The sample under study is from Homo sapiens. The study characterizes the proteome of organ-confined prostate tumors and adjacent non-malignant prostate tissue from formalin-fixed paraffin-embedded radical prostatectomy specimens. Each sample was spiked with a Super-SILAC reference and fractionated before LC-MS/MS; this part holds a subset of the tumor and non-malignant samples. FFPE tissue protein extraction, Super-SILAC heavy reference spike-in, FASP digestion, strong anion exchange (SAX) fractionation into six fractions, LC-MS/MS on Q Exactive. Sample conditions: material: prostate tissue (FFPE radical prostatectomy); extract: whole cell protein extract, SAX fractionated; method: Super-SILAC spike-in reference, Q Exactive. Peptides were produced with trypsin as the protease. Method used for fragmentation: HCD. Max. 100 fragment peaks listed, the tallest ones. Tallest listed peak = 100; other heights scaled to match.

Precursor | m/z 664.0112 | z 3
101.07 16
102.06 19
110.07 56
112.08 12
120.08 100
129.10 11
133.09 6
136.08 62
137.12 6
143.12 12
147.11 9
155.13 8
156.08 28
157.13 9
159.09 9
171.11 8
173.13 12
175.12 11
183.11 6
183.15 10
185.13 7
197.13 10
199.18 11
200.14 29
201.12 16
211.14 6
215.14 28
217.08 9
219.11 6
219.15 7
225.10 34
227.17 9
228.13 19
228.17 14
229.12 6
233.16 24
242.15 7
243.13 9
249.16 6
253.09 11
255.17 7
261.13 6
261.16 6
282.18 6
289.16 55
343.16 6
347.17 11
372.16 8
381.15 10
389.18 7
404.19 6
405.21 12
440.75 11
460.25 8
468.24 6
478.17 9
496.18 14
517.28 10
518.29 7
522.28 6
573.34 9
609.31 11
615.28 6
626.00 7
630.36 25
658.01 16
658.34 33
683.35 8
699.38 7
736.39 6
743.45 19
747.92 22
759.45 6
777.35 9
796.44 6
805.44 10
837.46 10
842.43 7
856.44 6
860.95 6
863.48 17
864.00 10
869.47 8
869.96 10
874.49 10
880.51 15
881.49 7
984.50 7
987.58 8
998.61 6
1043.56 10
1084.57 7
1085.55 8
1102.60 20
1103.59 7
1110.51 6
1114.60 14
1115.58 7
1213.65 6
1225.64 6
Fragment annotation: y1 +R 175.12, y2 +N 289.16, y3 +D 404.19, y4 +I 517.28, y5 +I 630.36, y6 +L 743.45, y7 +H 880.51, y7++ 440.75, y8 +Y 1043.56, y8++ 522.28, y9 +A 1114.60, y10 +V 1213.65, y13++ +PLA 747.92, y14++ +D 805.44, y15++ +Q 869.47, b2 +N[Deamidated]H 253.09, b3 +Q 381.15, b4 +D 496.18, b7 +PLA 777.35, b7++ 389.18, b10 +VAY 1110.51, y7-NH3 863.48, y14-H2O++ 796.44, y15-NH3++ 860.95, b4-H2O 478.17, b11-H2O++ 615.28, b15-H2O++ 842.43, a2 225.10, p-H2O+++ 658.01, p-NH3+++ 658.34, int AV-CO 143.12, int LA-CO 157.13, int AV 171.11, int PL-CO 183.15, int LA 185.13, int LI-CO 199.18, int ID-CO 201.12, int PL 211.14, int LI 227.17, int ID 229.12, int AVA 242.15, int PLA 282.18, int IDN 343.16, int AVAY 405.21, Imm-Q 101.07, Imm-H 110.07, Imm-Y 136.08
Matches:
- N[Deamidated]HQDPLAVAYHLIIDNR (0.98)
Modifications: deamidation on N1; Formula: C88H136N26O27; Theoretical neutral mass: 1989.0068 Da; Precursor mass error: +2.5 ppm; Backbone bonds with an ion: 13 of 16; From protein: 5'-AMP-activated protein kinase catalytic subunit alpha-1 (PRKAA1, Q13131); Residues: 326-342; Organism: Homo sapiens; Measured neutral mass: 1989.012 Da; Order taken from the database: N1-H2, P5-A7